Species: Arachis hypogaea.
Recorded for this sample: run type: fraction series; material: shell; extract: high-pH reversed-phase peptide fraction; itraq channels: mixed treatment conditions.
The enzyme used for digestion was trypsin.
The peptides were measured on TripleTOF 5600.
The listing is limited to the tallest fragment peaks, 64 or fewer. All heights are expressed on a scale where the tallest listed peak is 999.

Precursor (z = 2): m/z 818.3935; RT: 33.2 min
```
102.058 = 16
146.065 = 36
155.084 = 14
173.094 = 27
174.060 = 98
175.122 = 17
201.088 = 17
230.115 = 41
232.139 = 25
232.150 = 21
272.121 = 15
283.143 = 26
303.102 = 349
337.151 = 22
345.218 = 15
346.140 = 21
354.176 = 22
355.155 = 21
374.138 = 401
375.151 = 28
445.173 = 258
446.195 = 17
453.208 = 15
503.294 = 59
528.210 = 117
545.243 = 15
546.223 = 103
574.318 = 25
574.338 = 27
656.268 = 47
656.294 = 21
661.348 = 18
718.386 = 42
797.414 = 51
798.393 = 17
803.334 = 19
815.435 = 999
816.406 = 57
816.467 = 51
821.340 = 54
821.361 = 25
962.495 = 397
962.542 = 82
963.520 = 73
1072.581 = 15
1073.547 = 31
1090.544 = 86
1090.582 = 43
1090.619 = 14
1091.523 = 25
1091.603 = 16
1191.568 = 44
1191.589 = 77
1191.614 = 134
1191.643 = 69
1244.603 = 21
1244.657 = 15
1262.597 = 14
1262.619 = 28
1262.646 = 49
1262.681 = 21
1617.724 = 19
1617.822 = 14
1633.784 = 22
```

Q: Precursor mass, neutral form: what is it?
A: 1634.772 Da, obtained as 2 × (m/z − 1.00728).

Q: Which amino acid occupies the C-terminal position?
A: Arginine, symbol R.

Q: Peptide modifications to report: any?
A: Yes, the peptide bears acetylation on the N-terminus.

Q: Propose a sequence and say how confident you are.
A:
* [Acetyl]-MEAATQFPGSAGTLGR (0.99)

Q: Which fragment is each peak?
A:
- y1+, 175.122
- y2+, 232.139
- y3+, 345.218
- y5+, 503.294
- y6+, 574.338
- y8+, 718.386
- y9+, 815.435
- y10+, 962.495
- y11+, 1090.582
- y12+, 1191.614
- y13+, 1262.646
- b1+, 174.060
- b2+, 303.102
- b3+, 374.138
- b4+, 445.173
- b5+, 546.223
- b7+, 821.340
- y9-H2O+, 797.414
- y11-NH3+, 1073.547
- y13-H2O+, 1244.657
- b5-H2O+, 528.210
- b6-H2O+, 656.268
- b7-H2O+, 803.334
- a1+, 146.065
- a3+, 346.140
- internal AT, 173.094
- internal EA, 201.088
- internal TQ, 230.115